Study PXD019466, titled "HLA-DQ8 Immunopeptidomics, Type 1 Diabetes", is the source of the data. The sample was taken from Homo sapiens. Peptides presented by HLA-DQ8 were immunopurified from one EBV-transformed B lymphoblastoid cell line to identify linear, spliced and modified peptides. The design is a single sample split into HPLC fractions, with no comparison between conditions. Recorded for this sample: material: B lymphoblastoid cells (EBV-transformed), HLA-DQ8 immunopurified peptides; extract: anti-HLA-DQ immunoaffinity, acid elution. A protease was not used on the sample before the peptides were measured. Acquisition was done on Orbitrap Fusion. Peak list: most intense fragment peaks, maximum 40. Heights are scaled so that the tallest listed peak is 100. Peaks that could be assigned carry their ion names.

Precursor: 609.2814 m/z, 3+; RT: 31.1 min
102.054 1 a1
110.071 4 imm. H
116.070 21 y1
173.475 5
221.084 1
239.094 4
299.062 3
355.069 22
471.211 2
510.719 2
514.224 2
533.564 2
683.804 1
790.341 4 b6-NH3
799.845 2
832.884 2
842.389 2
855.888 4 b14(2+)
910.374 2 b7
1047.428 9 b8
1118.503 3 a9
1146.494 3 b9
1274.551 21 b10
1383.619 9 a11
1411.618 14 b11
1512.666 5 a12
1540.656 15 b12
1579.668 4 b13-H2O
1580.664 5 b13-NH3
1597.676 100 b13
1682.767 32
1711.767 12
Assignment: EEQRYTCHVQHEGLP - 99%
PTMs: none; Molecular formula: C77H116N24O26S; Monoisotopic mass: 1824.8213 Da; Precursor error: +0.6 ppm; Intensity explained: 71%; Order taken from the database: E1-C7